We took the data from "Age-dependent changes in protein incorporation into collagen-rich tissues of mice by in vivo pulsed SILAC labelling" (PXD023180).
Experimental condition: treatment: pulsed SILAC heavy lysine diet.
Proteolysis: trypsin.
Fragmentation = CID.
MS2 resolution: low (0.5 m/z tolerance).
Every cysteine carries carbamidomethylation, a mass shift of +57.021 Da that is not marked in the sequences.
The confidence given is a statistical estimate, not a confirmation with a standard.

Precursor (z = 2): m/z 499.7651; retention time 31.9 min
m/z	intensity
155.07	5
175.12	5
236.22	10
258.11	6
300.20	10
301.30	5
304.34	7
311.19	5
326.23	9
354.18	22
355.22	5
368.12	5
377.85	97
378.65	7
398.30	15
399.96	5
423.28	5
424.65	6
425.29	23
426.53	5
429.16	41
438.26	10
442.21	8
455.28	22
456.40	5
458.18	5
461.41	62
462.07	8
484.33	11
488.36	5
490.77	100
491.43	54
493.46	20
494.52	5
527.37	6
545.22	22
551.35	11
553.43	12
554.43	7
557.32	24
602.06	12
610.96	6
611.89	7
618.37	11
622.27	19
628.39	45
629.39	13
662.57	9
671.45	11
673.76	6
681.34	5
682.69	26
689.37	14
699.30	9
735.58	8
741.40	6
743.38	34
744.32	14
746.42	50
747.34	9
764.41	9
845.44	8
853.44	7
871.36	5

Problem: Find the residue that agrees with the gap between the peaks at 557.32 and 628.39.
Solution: With a residue mass of 71.04, alanine (A) matches the gap of 71.07.

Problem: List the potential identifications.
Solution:
1. QEIAQEFK(+6) - 0.99

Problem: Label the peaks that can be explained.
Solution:
prec-18(2+): 490.77
y5: 628.39
y3: 429.16
y4: 557.32
b4-17: 425.29
b3-17: 354.18
y5 M+1: 629.39
y2: 300.20
b6: 699.30
b4: 442.21
y7-17: 853.44
b2: 258.11
y6: 741.40
b3-17 M+1: 355.22
b6-18: 681.34

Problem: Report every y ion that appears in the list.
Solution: y2, y3, y4, y5 and y6.

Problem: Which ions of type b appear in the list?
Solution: b2, b4 and b6.

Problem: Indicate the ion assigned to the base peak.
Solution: Peak at m/z 490.77, assigned prec-18(2+): the whole peptide after loss of water.

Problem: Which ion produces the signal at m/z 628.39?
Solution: m/z 628.39 represents y5, namely the last 5 residues (AQEFK), charge 1+.